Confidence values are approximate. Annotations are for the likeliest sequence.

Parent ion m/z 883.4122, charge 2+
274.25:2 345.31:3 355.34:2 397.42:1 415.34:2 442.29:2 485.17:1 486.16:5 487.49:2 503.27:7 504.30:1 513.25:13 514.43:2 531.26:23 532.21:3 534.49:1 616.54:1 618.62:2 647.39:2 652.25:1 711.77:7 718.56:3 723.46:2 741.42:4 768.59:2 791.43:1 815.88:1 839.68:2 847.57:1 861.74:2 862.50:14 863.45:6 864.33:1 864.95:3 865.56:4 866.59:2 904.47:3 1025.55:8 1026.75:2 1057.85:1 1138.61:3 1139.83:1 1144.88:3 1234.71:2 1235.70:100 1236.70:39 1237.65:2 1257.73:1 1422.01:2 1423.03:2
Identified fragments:
ion	m/z
y7	862.50
y8 +Y	1025.55
y9 +I	1138.61
y10 +P	1235.70
b4	345.31
b5 +W	531.26
b7 +PI	741.42
b8 +Y	904.47
b5-H2O	513.25
b7-H2O	723.46
a5	503.27
b5-H2O iso1	514.43
b5 iso1	532.21
y7 iso1	863.45
y8 iso1	1026.75
y10 iso1	1236.70
Possible peptides:
1. TGDAWPIYPLYDFAH | 99%
Mass error: -2.8 ppm; Protein: Glutamine--tRNA ligase (glnS, Q1D9U0); Protein positions: 204-218; Taxon: Myxococcus xanthus; Neutral mass: 1764.810 Da; Specificity: one end was not made by the enzyme; Residues the ladder does not order: T1-A4, P9-H15

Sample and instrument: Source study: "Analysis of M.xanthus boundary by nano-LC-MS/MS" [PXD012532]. Source organism: Myxococcus xanthus DK 1622. Experimental condition: strain: DK1622; material: colony cells from interaction zone; medium: CTT agar (1.5%); pairing: wild type with wild type (non-boundary); genotype: wild type. Protease: trypsin. Spectra were recorded on LTQ Orbitrap Velos using CID fragmentation. Fragments were measured at unit resolution, so match them within 0.5 m/z.